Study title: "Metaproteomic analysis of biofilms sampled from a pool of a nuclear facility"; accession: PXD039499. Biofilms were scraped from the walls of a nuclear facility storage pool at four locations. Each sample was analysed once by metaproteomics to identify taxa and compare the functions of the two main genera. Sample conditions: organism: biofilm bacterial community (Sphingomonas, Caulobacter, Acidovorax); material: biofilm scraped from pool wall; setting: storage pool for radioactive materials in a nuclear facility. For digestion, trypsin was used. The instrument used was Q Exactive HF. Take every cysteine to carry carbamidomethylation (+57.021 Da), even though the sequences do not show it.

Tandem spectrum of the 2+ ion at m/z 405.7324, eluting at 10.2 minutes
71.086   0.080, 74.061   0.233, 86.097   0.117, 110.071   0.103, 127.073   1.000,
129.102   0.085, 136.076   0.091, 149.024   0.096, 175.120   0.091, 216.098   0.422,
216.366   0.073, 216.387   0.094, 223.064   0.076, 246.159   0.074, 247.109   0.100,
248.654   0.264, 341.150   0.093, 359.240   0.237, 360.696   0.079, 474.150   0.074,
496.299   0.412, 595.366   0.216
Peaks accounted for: 86.097 = immonium L/I; 110.071 = immonium H; 175.120 = y(1); 216.098 = b(2); 246.159 = y(2); 248.654 = y(4)++; 359.240 = y(3); 496.299 = y(4); 595.366 = y(5)
Peptide: QSVHLAR (99%)
PTMs: none
Chemical formula: C34H59N13O10
Explained intensity: 47%
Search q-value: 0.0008
Residues the ladder does not order: Q1-S2